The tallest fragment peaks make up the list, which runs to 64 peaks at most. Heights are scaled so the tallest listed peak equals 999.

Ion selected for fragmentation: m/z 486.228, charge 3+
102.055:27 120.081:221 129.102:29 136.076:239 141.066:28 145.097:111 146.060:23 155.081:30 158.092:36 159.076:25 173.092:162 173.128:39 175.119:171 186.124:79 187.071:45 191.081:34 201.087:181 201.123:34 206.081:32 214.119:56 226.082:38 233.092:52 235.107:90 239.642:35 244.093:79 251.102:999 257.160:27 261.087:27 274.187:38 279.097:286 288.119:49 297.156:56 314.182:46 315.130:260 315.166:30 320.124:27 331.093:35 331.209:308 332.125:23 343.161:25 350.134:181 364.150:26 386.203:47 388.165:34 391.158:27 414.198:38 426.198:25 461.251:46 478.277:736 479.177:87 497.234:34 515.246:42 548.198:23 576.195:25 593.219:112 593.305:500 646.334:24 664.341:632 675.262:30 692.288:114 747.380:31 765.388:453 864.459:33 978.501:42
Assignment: DYAENVTADFGVR
Assignment confidence: 0.99
Modified residues: none
Monoisotopic mass: 1455.6630 Da
Matched intensity: 95%
Cleavages seen: 11 of 12
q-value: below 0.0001
Protein's organism: Paracoccus denitrificans
Observed mass: 1455.662 Da
Peak identities: 251.10: a2; 478.28: y4; 664.34: y6; 593.31: y5; 765.39: y7; 331.21: y3; 279.10: b2; 315.13: internal AEN; 136.08: imm Y; 120.08: imm F; 350.13: b3; 201.09: internal AE; 175.12: y1; 173.09: internal TA; 692.29: b6; 593.22: b5; 145.10: internal TA-CO; 235.11: internal YA; 479.18: b4; 244.09: internal EN; 186.12: internal NV-CO; 297.16: y5++; 214.12: internal NV; 288.12: internal TAD; 386.20: internal NVTA; 314.18: y3-NH3; 461.25: y4-NH3; 187.07: internal AD; 978.50: y9; 173.13: internal VT-CO; 274.19: y2; 226.08: internal EN-H2O; 414.20: internal AENV; 158.09: y1-NH3; 239.64: y4++; 201.12: internal VT; 864.46: y8; 747.38: y7-H2O; 315.17: internal NVT; 675.26: b6-NH3; 155.08: internal TA-H2O; 391.16: internal ADFG; 257.16: y2-NH3; 261.09: b2-H2O; 102.06: imm E; 320.12: internal DFG; 364.15: internal YAE; 159.08: internal AD-CO; 343.16: internal ENV; 576.20: b5-NH3; 646.33: y6-H2O; 332.13: b3-H2O

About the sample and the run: Species of origin: Paracoccus denitrificans SD1. Sample conditions: material: cells. The protease here was trypsin. Fragmentation by HCD; spectra measured on Orbitrap Exploris 480.